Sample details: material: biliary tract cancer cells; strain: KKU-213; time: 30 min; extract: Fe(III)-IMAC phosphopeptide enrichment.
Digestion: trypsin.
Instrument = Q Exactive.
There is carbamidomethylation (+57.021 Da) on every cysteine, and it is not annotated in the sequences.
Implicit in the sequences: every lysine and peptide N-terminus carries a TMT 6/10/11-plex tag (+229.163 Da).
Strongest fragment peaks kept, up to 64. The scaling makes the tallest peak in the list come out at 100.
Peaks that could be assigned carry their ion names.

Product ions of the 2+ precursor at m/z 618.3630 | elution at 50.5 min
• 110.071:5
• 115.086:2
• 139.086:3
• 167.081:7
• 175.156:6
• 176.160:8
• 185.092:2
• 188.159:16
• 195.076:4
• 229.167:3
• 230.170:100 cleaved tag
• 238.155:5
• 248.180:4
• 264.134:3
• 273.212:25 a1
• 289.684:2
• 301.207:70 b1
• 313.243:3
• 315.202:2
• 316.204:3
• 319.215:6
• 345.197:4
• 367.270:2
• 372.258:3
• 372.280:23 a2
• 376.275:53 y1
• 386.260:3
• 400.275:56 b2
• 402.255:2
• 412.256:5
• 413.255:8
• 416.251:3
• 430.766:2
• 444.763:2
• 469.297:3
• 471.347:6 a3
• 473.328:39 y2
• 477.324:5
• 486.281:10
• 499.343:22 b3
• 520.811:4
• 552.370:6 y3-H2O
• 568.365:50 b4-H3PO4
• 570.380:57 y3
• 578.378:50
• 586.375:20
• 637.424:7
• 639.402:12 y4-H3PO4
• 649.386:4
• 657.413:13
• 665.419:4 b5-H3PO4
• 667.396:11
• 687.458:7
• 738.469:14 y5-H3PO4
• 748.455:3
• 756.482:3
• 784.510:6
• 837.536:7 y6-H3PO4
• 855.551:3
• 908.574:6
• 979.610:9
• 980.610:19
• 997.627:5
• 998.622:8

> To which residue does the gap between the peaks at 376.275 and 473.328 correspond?
A difference of 97.053 is observed; it matches proline (P), residue mass 97.053.

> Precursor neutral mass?
Result 1234.711 Da; calc: (m/z − 1.00728) × 2.

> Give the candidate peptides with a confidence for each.
AVVS[+79.9663]PPK
Conf.: high, 99%